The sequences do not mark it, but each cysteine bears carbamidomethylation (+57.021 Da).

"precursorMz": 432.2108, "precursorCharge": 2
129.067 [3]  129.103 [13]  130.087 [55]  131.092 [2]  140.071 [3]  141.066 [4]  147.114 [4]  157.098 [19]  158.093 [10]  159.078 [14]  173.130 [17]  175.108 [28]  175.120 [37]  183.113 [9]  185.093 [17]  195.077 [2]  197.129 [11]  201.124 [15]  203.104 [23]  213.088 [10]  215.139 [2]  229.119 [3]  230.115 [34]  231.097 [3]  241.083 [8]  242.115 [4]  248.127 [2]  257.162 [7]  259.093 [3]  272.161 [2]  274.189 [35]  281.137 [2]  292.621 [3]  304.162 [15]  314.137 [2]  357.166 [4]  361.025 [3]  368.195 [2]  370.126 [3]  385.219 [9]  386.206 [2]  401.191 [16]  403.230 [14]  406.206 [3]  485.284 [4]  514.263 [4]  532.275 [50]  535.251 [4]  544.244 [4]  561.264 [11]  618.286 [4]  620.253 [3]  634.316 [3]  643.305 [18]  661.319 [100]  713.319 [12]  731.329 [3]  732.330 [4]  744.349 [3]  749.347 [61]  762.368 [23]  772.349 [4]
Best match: TTEEEVR
Certainty: secure, 99%
PTMs: none; Calculated mass: 862.4032 Da; Precursor error: +4.4 ppm; Bonds covered: 6 of 6; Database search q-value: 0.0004; Observed mass: 862.407 Da; Order not shown by the fragments: none
Peak assignments: 175.120 y1, 274.189 y2, 403.230 y3, 532.275 y4, 661.319 y5, 762.368 y6, 203.104 b2, 158.093 y1-17, 257.162 y2-17, 385.219 y3-18, 386.206 y3-17, 514.263 y4-18, 643.305 y5-18, 185.093 b2-18, 314.137 b3-18, 175.108 a2, 201.124 int. EV-28, 213.088 int. TE-18, 229.119 int. EV, 231.097 int. TE, 241.083 int. EE-18, 259.093 int. EE

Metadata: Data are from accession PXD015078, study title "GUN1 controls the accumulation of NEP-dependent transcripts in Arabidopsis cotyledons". Origin (species): Arabidopsis thaliana. Recorded for this sample: strain: Col-0; genotype: wild type; material: seedlings (cotyledons); treatment: none (no lincomycin); time: 6 days after sowing; extract: soluble protein fraction. Digestion enzyme: trypsin. The instrument used was Q Exactive.